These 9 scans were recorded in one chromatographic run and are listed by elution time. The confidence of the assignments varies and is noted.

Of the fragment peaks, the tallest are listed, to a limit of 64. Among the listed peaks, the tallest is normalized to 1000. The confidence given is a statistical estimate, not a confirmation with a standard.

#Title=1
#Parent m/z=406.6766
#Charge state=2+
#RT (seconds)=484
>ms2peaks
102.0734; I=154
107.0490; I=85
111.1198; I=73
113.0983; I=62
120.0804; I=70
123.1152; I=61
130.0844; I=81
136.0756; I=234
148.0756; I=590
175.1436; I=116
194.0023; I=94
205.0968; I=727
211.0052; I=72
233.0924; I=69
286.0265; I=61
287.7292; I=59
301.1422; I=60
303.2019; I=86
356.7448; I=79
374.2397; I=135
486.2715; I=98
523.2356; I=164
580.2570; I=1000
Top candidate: MTGNC(mmts)LK - 0.70
Observed mass: 811.339 Da
What each peak is: 130.08 -> y1-NH3 | 205.10 -> a2 | 233.09 -> b2 | 523.24 -> y4 | 580.26 -> y5

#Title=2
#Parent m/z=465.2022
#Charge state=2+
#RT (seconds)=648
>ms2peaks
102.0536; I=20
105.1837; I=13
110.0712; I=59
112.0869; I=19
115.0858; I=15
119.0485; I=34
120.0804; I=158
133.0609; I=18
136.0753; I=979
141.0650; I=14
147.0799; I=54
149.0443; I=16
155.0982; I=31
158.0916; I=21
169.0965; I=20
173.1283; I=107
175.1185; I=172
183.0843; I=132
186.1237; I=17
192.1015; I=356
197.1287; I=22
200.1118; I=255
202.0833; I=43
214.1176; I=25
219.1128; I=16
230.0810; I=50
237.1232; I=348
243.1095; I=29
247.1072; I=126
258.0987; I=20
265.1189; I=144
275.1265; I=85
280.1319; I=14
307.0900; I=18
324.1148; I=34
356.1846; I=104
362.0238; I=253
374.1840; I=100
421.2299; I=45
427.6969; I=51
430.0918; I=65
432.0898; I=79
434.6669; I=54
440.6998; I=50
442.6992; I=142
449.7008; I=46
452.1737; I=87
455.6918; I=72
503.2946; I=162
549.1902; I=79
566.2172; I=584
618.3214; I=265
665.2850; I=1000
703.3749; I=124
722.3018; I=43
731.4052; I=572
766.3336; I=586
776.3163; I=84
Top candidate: YTVNQC(mmts)R - 0.99
Theoretical neutral mass: 928.3895 Da; Protein match: Ceruloplasmin (CP, P00450); Observed mass: 928.390 Da
What each peak is: 112.09 -> immonium R-NH3 | 136.08 -> immonium Y | 158.09 -> y1-NH3 | 175.12 -> y1 | 186.12 -> internal-VN-CO | 214.12 -> internal-VN | 237.12 -> a2 | 243.11 -> internal-NQ | 247.11 -> b2-H2O | 265.12 -> b2 | 307.09 -> y2-NH3 | 324.11 -> y2 | 452.17 -> y3 | 549.19 -> y4-NH3 | 566.22 -> y4 | 665.29 -> y5 | 766.33 -> y6

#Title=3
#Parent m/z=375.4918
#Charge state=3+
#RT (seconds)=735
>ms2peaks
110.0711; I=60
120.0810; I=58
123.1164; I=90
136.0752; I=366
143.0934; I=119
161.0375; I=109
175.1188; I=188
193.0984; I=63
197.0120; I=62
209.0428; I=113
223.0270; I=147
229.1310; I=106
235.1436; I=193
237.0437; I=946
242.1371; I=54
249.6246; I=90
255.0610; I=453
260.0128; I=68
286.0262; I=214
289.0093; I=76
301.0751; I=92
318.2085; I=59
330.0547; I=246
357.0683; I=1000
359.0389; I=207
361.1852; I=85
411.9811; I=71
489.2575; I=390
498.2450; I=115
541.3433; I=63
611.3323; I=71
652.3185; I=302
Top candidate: SC(mmts)GGYLHADR - 0.90
Theoretical neutral mass: 1123.4539 Da; Protein match: Cubilin (CUBN, O60494); Observed mass: 1123.454 Da
What each peak is: 110.07 -> immonium H | 136.08 -> immonium Y | 175.12 -> y1 | 209.04 -> a2 | 249.62 -> y4²⁺ | 361.19 -> y3 | 498.25 -> y4 | 611.33 -> y5

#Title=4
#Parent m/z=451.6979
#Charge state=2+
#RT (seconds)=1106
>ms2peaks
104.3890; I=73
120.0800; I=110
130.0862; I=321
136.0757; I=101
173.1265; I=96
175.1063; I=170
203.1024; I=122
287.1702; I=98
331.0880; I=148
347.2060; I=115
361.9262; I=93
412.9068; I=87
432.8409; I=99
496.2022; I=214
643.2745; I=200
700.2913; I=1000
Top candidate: TTGFC(mmts)ATR - 0.99
Theoretical neutral mass: 901.3786 Da; Protein match: Collagen alpha-1(V) chain (COL5A1, P20908); Observed mass: 901.381 Da
What each peak is: 120.08 -> immonium F | 175.11 -> a2 | 203.10 -> b2 | 347.21 -> y3 | 496.20 -> y4 | 643.27 -> y5 | 700.29 -> y6

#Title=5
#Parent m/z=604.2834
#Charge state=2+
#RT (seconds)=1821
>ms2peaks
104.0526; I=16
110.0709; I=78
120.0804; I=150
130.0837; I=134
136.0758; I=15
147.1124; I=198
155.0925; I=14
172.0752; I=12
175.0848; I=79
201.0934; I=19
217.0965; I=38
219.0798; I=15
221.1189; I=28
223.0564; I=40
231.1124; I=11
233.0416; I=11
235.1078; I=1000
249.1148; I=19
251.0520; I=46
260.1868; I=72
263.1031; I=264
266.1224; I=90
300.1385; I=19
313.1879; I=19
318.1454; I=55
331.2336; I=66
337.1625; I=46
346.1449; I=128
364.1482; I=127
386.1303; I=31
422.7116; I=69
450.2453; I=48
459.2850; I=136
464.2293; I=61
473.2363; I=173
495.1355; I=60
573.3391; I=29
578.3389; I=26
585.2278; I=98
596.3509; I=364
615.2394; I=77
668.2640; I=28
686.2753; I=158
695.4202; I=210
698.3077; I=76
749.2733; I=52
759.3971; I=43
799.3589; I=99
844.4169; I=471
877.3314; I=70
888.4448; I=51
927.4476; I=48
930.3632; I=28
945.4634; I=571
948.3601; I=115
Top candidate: DFTC(mmts)VHQALK - 0.99
Theoretical neutral mass: 1206.5525 Da; Protein match: Plasma protease C1 inhibitor (SERPING1, P05155); Observed mass: 1206.552 Da
What each peak is: 110.07 -> immonium H | 120.08 -> immonium F | 130.08 -> y1-NH3 | 147.11 -> y1 | 223.06 -> internal-TC(mmts)-CO | 233.04 -> internal-TC(mmts)-H2O | 235.11 -> a2 | 251.05 -> internal-TC(mmts) | 263.10 -> b2 | 266.12 -> internal-HQ | 313.19 -> internal-QAL | 331.23 -> y3 | 337.16 -> internal-HQA | 364.15 -> b3 | 386.13 -> internal-C(mmts)VH | 422.71 -> y7²⁺ | 450.25 -> internal-HQAL | 464.23 -> y8-H2O²⁺ | 473.24 -> y8²⁺ | 495.14 -> b4-H2O | 596.35 -> y5 | 695.42 -> y6 | 749.27 -> b6 | 844.42 -> y7 | 877.33 -> b7 | 927.45 -> y8-H2O | 930.36 -> b8-H2O | 945.46 -> y8

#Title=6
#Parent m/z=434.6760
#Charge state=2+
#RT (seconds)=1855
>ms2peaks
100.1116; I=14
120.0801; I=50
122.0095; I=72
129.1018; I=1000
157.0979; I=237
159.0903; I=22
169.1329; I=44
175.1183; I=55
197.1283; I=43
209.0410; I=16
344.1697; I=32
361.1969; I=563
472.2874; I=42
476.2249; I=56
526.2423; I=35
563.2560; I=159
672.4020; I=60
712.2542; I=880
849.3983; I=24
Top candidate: GVC(mmts)SDWR - 0.99
Theoretical neutral mass: 867.3367 Da; Protein match: Mucin-5B (MUC5B, Q9HC84); Observed mass: 867.337 Da
What each peak is: 129.10 -> a2 | 157.10 -> b2 | 159.09 -> immonium W | 175.12 -> y1 | 344.17 -> y2-NH3 | 361.20 -> y2 | 476.22 -> y3 | 563.26 -> y4 | 712.25 -> y5

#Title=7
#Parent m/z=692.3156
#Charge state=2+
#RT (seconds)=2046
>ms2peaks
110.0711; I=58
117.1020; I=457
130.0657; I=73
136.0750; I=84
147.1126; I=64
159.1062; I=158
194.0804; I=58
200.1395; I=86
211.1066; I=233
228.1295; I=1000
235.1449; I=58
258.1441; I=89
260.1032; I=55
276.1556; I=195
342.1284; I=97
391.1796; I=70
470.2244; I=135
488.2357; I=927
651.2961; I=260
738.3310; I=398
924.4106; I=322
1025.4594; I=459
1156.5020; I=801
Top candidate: VQMTWSYPDEK - 0.99
Theoretical neutral mass: 1382.6177 Da; Protein match: Vascular endothelial growth factor receptor 1 (FLT1, P17948); Observed mass: 1382.617 Da
What each peak is: 136.08 -> immonium Y | 147.11 -> y1 | 200.14 -> a2 | 211.11 -> b2-NH3 | 258.14 -> y2-H2O | 276.16 -> y2 | 342.13 -> internal-PDE | 391.18 -> y3 | 470.22 -> y4-H2O | 488.24 -> y4 | 651.30 -> y5 | 738.33 -> y6 | 924.41 -> y7 | 1025.46 -> y8 | 1156.50 -> y9

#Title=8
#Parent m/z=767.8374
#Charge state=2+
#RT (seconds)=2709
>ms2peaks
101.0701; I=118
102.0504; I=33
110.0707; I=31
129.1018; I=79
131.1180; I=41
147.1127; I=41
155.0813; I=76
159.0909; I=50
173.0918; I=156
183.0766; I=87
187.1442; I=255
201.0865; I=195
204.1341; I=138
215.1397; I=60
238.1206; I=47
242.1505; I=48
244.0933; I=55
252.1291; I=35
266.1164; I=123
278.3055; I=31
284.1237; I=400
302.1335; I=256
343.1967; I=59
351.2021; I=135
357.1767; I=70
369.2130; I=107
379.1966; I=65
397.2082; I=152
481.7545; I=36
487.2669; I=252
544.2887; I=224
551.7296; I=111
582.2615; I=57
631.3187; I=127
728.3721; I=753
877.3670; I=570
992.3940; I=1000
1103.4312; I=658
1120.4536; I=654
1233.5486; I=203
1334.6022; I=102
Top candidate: EATLQDC(mmts)PSGPWGK - 0.99
Theoretical neutral mass: 1533.6592 Da; Protein match: CD5 antigen-like (CD5L, O43866); Observed mass: 1533.660 Da
What each peak is: 101.07 -> immonium Q | 129.10 -> y1-H2O | 147.11 -> y1 | 155.08 -> internal-GP | 159.09 -> immonium W | 173.09 -> a2 | 183.08 -> b2-H2O | 187.14 -> internal-TL-CO | 201.09 -> b2 | 204.13 -> y2 | 215.14 -> internal-TL | 242.15 -> internal-LQ | 244.09 -> internal-QD | 284.12 -> b3-H2O | 302.13 -> b3 | 343.20 -> internal-TLQ | 357.18 -> internal-LQD | 397.21 -> b4-H2O | 487.27 -> y4 | 544.29 -> y5 | 551.73 -> y10-H2O²⁺ | 631.32 -> y6 | 728.37 -> y7 | 877.37 -> y8 | 992.39 -> y9 | 1103.43 -> y10-NH3 | 1120.45 -> y10 | 1233.55 -> y11

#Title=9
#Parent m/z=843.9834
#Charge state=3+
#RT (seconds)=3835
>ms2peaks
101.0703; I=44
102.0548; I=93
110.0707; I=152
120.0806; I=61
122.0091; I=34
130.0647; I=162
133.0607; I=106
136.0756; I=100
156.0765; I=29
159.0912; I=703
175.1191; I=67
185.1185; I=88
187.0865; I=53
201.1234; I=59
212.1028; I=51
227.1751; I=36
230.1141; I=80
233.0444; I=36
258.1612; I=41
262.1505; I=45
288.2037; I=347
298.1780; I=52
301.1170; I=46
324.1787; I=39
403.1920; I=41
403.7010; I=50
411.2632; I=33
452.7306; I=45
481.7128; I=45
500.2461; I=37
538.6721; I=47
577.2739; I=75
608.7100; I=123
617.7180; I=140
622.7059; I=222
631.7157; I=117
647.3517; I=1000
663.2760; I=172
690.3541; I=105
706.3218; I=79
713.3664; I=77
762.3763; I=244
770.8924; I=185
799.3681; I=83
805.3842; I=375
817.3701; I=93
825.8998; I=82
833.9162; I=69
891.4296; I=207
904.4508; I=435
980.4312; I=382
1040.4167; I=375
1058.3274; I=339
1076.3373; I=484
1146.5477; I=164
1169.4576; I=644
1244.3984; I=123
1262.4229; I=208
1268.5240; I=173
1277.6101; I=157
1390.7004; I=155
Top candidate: NTC(mmts)NHDEDTWVEC(mmts)EDPFDLR - 0.90
Theoretical neutral mass: 2528.9341 Da; Protein match: CD5 antigen-like (CD5L, O43866); Observed mass: 2528.928 Da
What each peak is: 102.05 -> immonium E | 110.07 -> immonium H | 120.08 -> immonium F | 159.09 -> immonium W | 175.12 -> y1 | 288.20 -> y2 | 324.18 -> y5²⁺ | 538.67 -> b9²⁺ | 622.71 -> b10-H2O²⁺ | 631.72 -> b10²⁺ | 647.35 -> y5 | 762.38 -> y6 | 891.43 -> y7 | 1040.42 -> y8 | 1058.33 -> b9-H2O | 1076.34 -> b9 | 1169.46 -> y9 | 1244.40 -> b10-H2O | 1262.42 -> b10 | 1268.52 -> y10

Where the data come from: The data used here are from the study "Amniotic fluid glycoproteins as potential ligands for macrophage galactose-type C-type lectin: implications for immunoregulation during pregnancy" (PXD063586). Species of origin: Homo sapiens. Experimental condition: material: amniotic fluid. Enzyme: trypsin. Recorded on Orbitrap Exploris 480.